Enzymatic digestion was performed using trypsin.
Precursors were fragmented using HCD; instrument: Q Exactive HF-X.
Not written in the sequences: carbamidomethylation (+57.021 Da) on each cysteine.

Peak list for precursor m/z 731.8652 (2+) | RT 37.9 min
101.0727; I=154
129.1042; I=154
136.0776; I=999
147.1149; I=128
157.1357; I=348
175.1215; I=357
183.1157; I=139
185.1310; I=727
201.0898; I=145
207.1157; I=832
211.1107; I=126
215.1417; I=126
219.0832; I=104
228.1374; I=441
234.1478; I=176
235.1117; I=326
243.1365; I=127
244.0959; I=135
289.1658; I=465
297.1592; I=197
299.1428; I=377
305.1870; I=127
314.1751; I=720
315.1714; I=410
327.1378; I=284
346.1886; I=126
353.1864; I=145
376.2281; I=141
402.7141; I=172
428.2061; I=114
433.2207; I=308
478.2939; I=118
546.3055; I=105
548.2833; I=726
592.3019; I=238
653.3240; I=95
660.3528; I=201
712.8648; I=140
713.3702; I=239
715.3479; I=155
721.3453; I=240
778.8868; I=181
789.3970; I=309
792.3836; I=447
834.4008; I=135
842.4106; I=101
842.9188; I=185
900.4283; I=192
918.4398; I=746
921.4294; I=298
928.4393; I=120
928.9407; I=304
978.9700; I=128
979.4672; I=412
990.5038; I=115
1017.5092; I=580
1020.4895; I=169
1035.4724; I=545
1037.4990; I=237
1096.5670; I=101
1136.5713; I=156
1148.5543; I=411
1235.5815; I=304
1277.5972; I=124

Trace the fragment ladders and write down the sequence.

Converting the precursor at m/z 731.8652 (2+) to neutral mass gives 1461.716 Da.

y series read C-terminus first; origin at water plus a proton (19.018):
y1 175.1215: +156.1037 = R
y2 289.1658: +114.0443 = N
y3 346.1886: +57.0228 = G
y4 433.2207: +87.0321 = S
y5 546.3055: +113.0848 = L/I
y6 660.3528: +114.0473 = N
y7 789.3970: +129.0442 = E
y8 918.4398: +129.0428 = E
y9 1017.5092: +99.0694 = V
y10 1148.5543: +131.0451 = M
y11 1235.5815: +87.0272 = S
From the last y ion to the whole peptide (MH+): 227.14 = a gap, perhaps A + R, or L/I + N, or Q + V

b-ion series, N-terminus onward, starting at 1.007 (a proton):
b2 228.1374: +227.1301 = a gap, perhaps A + R, or L/I + N, or Q + V
b3 315.1714: +87.0340 = S

Putting the steps together: [gap 227.1301]SMVEENLSGNR. This is not a full sequence. Leu and Ile weigh the same, so both are written L.

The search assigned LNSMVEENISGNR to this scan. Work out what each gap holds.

227.1301 Da is LN, whose residues add up to 227.127.
The peptide's calculated mass is 1461.688 Da.

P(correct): 99%
Assigned peaks: 175.1215 is y1, 289.1658 is y2, 346.1886 is y3, 433.2207 is y4, 546.3055 is y5, 660.3528 is y6, 789.3970 is y7, 918.4398 is y8, 1017.5092 is y9, 1148.5543 is y10, 1235.5815 is y11, 228.1374 is b2, 315.1714 is b3, 900.4283 is y8-H2O, 211.1107 is b2-NH3, 297.1592 is b3-H2O, 428.2061 is b4-H2O
Another precursor seems to contribute: LAELNEAESEAASK, charge 2, m/z 731.37; its peaks: 147.1149 is y1, 185.1310 is b2, 234.1478 is y2, 305.1870 is y3, 314.1751 is b3, 592.3019 is y6, 721.3453 is y7, 792.3836 is y8, 921.4294 is y9, 1035.4724 is y10, 1277.5972 is y12